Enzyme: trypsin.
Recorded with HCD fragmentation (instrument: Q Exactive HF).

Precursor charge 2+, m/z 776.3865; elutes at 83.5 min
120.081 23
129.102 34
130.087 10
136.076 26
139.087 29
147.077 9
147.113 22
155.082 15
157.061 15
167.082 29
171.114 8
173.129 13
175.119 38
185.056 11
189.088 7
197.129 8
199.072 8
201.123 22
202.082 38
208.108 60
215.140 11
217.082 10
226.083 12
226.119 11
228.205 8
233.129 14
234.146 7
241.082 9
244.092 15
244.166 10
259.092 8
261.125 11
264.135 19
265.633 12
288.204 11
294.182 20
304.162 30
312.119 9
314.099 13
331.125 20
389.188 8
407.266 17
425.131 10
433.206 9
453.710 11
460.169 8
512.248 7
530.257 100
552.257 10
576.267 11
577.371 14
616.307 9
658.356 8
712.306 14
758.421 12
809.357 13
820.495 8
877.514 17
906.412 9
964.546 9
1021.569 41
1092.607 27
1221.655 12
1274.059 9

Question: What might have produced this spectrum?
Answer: SNEEAGSGGSVGIIFK - 0.99

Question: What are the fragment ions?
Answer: 1021.569 [y11], 202.082 [b2], 129.102 [y1-18], 1092.607 [y12], 120.081 [immonium F], 147.113 [y1], 331.125 [b3], 294.182 [y2], 877.514 [y9], 407.266 [y3], 577.371 [y5], 314.099 [b3-17], 1221.655 [y13], 185.056 [b2-17], 130.087 [y1-17], 964.546 [y10], 820.495 [y8], 460.169 [b4]

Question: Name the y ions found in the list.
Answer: y1, y2, y3, y5, y8, y9, y10, y11, y12 and y13.

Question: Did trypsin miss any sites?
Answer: Count: 0.